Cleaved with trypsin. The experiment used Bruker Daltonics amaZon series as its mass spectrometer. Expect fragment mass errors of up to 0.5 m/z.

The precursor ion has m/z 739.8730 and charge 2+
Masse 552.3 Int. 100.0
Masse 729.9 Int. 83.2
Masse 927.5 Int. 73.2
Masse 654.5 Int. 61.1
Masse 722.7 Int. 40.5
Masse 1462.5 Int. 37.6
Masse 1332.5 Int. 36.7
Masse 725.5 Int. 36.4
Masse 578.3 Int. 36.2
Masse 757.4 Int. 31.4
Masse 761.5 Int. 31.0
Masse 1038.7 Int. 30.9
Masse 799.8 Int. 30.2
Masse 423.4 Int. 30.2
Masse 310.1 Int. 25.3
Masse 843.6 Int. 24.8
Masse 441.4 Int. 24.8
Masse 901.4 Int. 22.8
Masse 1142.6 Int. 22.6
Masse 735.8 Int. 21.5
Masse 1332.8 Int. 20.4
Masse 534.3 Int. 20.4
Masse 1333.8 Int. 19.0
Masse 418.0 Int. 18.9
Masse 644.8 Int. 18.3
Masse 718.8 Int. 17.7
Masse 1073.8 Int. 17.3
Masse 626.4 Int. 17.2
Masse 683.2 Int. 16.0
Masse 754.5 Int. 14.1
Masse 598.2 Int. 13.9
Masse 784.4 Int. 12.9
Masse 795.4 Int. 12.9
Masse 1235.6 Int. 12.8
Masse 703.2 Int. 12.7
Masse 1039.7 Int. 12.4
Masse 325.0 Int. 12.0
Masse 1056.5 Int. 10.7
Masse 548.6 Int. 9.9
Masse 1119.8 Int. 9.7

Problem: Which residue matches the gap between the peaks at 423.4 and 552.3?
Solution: The gap comes to 128.9. The residue that fits is glutamate (E), residue mass 129.0.

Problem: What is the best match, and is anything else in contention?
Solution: VAGGGVHFSDEIYK 99%

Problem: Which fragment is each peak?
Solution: 310.1 y2 | 423.4 y3 | 441.4 b6 | 534.3 y4-H2O | 552.3 y4 | 578.3 b7 | 598.2 y10(2+) | 626.4 y11(2+) | 725.5 b8 | 754.5 y6 | 784.4 a9 | 901.4 y7 | 927.5 b10 | 1038.7 y8 | 1039.7 y8 iso1 | 1056.5 b11 | 1332.5 b13

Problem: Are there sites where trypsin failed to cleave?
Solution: No.

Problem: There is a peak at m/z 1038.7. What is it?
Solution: At m/z 1038.7 the ion is y8, which denotes the last 8 residues (HFSDEIYK), charge 1+.